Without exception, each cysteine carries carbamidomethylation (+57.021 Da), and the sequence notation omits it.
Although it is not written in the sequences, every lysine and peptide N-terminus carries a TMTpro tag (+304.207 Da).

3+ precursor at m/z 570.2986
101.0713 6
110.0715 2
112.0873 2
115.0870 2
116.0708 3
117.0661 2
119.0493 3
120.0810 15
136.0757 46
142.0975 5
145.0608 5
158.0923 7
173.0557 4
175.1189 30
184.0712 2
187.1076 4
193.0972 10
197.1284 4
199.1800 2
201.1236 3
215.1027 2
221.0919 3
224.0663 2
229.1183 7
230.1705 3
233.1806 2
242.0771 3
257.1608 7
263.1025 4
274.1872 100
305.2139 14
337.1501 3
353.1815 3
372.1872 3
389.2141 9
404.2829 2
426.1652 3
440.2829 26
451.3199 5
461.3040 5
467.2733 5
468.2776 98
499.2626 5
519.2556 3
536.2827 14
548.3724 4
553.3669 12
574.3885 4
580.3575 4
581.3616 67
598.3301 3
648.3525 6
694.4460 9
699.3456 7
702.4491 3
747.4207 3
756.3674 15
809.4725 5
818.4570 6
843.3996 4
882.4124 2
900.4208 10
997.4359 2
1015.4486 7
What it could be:
  YILDGSGYFDVR (confidence 99%)
Mods: only the fixed ones | Mass error: -3.1 ppm | Bond coverage: 11 of 11 | Measured neutral mass: 1707.874 Da | Stretches of unproven order: none
Interpreted peaks: 112.0873 Imm-R-17, 117.0661 int(GS-28), 120.0810 Imm-F, 136.0757 Imm-Y, 145.0608 int(GS), 158.0923 y1-17, 173.0557 int(DG), 175.1189 y1, 187.1076 int(DV-28), 193.0972 int(GY-28), 201.1236 int(LD-28), 215.1027 int(DV), 221.0919 int(GY), 229.1183 int(LD), 257.1608 y2-17, 263.1025 int(FD), 274.1872 y2, 305.2139 intact tag, 372.1872 y3-17, 389.2141 y3, 426.1652 int(YFD), 440.2829 a1, 468.2776 b1, 519.2556 y4-17, 536.2827 y4, 553.3669 a2, 581.3616 b2, 694.4460 b3, 699.3456 y5, 756.3674 y6, 809.4725 b4, 843.3996 y7, 882.4124 y8-18, 900.4208 y8, 997.4359 y9-18, 1015.4486 y9

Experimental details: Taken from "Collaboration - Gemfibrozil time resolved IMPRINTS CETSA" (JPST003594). The sample was taken from Homo sapiens. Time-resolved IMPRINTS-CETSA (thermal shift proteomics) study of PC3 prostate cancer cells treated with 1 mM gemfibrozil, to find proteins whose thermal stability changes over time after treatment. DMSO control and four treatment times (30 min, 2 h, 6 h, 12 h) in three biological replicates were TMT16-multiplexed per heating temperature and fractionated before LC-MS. Conditions of this sample: strain: PC3; fraction: 12. Cleavage enzyme: trypsin. Acquired on Q Exactive with HCD.